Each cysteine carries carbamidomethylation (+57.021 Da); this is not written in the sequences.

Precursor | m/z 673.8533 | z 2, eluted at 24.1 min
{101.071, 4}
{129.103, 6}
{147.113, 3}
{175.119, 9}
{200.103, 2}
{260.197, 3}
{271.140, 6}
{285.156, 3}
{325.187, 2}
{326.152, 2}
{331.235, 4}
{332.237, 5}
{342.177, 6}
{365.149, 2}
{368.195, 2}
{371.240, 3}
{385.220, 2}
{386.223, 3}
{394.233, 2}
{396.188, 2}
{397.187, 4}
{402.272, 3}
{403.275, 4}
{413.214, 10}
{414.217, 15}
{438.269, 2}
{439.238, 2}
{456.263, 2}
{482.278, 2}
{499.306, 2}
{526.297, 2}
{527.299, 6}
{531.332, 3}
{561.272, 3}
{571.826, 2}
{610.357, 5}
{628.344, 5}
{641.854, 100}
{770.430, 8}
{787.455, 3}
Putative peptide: GM(+15.99)GQAVPYRPVR 0.90
Formula: C58H95N19O16S
Precursor error: -0.3 ppm
Explained intensity: 53%
Cleavages seen: 4 of 11
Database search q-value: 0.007
Explained peaks: y1 +R (175.119) | y3 +PV (371.240) | y6 +PYR (787.455) | y6^2 (394.233) | y10^2 (571.826) | y6-NH3 (770.430) | precursor-CH4SO^2 (641.854) | Imm-Q (101.071)

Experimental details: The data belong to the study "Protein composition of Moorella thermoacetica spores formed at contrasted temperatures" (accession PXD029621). organism=Moorella thermoacetica ATCC 39073. Spores lysed by bead beating, proteins given a short SDS-PAGE migration and in-gel trypsin digestion; nanoLC C18 75-min gradient on a Q Exactive Plus, data-dependent HCD, label-free spectral counting. Sample details: strain: ATCC 39073; material: spores; treatment: sporulation at 55 °C; medium: meat liver agar; extract: total spore protein extract. Proteins were cut into peptides with trypsin. Peptides were fragmented with HCD and the spectra were recorded on Exactive Plus.